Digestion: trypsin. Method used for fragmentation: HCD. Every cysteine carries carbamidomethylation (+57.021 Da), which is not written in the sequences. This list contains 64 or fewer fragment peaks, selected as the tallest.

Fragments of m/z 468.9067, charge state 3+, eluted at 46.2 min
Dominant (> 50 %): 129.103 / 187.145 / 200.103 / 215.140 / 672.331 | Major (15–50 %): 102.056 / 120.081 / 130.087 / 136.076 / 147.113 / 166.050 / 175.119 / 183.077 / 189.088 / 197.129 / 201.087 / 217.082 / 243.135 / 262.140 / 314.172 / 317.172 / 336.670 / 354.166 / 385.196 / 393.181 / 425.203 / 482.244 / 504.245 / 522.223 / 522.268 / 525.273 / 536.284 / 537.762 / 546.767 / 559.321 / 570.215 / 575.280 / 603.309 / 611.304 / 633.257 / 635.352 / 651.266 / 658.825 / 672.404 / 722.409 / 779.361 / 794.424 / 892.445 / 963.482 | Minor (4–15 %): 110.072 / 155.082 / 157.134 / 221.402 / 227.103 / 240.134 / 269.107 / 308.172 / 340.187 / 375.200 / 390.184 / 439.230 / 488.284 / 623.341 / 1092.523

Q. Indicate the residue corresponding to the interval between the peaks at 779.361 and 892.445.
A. The match is leucine or isoleucine (L/I): gap 113.084, residue mass 113.084.

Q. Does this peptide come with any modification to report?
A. No, none.

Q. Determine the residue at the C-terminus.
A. The residue is lysine (K).

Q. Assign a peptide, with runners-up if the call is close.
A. {"AQLEALKEEMDK": "99%"}

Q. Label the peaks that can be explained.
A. y1 = 147.113; y2 = 262.140; y3 = 393.181; y4 = 522.223; y5 = 651.266; y6 = 779.361; y6++ = 390.184; y7 = 892.445; y8 = 963.482; y8++ = 482.244; y9 = 1092.523; y9++ = 546.767; y10++ = 603.309; b2 = 200.103; y1-H2O = 129.103; y1-NH3 = 130.087; y5-H2O = 633.257; y9-H2O++ = 537.762; y11-NH3++ = 658.825; b2-NH3 = 183.077; b4-NH3 = 425.203; internal-LEA = 314.172; imm. E = 102.056

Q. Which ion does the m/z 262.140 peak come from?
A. The peak at m/z 262.140 is assigned to y2, which represents the last 2 residues (DK), charge 1+.